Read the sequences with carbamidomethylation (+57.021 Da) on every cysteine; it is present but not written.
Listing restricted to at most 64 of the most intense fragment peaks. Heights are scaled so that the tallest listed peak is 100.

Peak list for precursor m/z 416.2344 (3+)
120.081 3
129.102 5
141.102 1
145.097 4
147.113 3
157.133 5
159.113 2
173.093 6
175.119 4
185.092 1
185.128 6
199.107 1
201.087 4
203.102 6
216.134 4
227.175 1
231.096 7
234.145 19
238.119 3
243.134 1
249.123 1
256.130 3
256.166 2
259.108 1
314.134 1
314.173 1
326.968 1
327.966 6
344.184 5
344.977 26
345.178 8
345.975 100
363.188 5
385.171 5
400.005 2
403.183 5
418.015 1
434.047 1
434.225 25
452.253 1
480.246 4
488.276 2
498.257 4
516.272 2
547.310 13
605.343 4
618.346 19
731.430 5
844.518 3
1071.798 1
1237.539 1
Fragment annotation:
147.113 → y(1) +K
234.145 → y(2) +S
363.188 → y(3) +E
434.225 → y(4) +A
547.310 → y(5) +L
618.346 → y(6) +A
731.430 → y(7) +L
844.518 → y(8) +L
173.093 → b(2) +AT
403.183 → b(4) +TE
516.272 → b(5) +L
129.102 → y(1)-H2O
216.134 → y(2)-H2O
345.178 → y(3)-H2O
256.130 → b(3)-H2O
385.171 → b(4)-H2O
498.257 → b(5)-H2O
145.097 → a(2)
488.276 → a(5)
256.166 → ALA internal
314.173 → LAE internal
344.184 → TEL internal
Shortlist:
1) ATTELLALAESK (confidence 99%)
Modified residues: none
Error: -0.2 ppm
Matched intensity: 43%
Cleavages seen: 9 of 11
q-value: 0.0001
Residues whose order the peaks leave open: A1-T2, T3-E4

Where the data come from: Organisms in this study: Spodoptera frugiperda and Trichoplusia ni. Recorded for this sample: strain: High Five; material: cells; extract: tryptic peptides, high pH reversed-phase prefractionated; method: MaxQuant Andromeda peak list, HCD FTMS. Protease used: trypsin. Peaks come from MaxQuant's processed lists, in which most multiply charged fragments are given as 1+.